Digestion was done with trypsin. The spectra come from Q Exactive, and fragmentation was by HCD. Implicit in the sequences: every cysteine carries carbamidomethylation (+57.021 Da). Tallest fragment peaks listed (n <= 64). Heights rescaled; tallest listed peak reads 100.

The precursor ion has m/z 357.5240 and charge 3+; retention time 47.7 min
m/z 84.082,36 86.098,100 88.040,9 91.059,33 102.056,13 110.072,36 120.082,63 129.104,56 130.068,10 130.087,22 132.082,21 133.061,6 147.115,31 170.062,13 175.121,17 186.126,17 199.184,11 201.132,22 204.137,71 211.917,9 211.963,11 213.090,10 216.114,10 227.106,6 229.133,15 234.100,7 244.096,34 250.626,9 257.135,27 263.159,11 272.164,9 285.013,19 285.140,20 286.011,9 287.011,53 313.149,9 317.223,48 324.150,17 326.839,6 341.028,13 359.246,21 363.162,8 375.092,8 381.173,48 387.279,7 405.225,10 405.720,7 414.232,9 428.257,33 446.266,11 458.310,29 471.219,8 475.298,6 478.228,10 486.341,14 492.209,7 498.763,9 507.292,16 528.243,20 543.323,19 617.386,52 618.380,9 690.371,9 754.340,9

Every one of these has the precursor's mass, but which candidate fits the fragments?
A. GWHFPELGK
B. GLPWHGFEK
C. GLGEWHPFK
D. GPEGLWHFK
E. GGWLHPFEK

A; GWHFPELGK. b and y ion matches: 11 for A, 1 for B, 1 for C, 1 for D and 1 for E.

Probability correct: 99%
Identified fragments: 84.082 imm K-NH3, 86.098 imm L/I, 102.056 imm E, 110.072 imm H, 120.082 imm F, 129.104 y(1)-H2O, 130.087 y(1)-NH3, 147.115 y(1), 186.126 y(2)-H2O, 204.137 y(2), 216.114 a(2), 227.106 int(PE), 263.159 y(5)-H2O++, 272.164 y(5)++, 285.140 int(HF), 313.149 b(5)++, 317.223 y(3), 324.150 int(WH), 363.162 b(3)-H2O, 381.173 b(3), 405.225 y(7)-H2O++, 405.720 y(7)-NH3++, 414.232 y(7)++, 428.257 y(4)-H2O, 446.266 y(4), 471.219 int(WHF), 498.763 y(8)-NH3++, 528.243 b(4), 543.323 y(5), 754.340 b(6)